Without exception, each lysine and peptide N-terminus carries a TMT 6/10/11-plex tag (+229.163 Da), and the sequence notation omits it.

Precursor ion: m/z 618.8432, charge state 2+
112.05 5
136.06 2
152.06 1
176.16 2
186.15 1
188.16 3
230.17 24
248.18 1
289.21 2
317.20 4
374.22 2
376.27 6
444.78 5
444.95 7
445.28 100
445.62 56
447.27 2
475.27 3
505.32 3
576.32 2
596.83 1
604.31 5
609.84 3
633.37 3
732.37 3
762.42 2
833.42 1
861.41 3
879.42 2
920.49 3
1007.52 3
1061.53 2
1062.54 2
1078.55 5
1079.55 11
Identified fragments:
y1: 376.27
y2: 505.32
y3: 633.37
y4: 762.42
y6: 920.49
b1: 317.20
b2: 374.22
b3: 475.27
b4: 604.31
b5: 732.37
b6: 861.41
a1: 289.21
a3: 447.27
a4: 576.32
a6: 833.42
precursor-H2O++: 609.84
cleaved tag: 230.17
Interpretation: SGTEQEK (90%)
Mods: only the fixed ones; Molecular formula: C46[13C]8H91N11[15N]2O19; Theoretical neutral mass: 1235.6763 Da; Precursor mass error: -3.6 ppm; Share of listed intensity explained: 25%; Cleavages seen: 6 of 6; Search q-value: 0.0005; Precursor neutral mass: 1235.672 Da

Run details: A single TMT-labelled proteomics run of an Erwinia sample, apparently testing acquisition settings (Top10 HCD, isolation width 2, stepped collision energy 45, 60 min gradient). Proteolysis: trypsin. Dissociation method: HCD.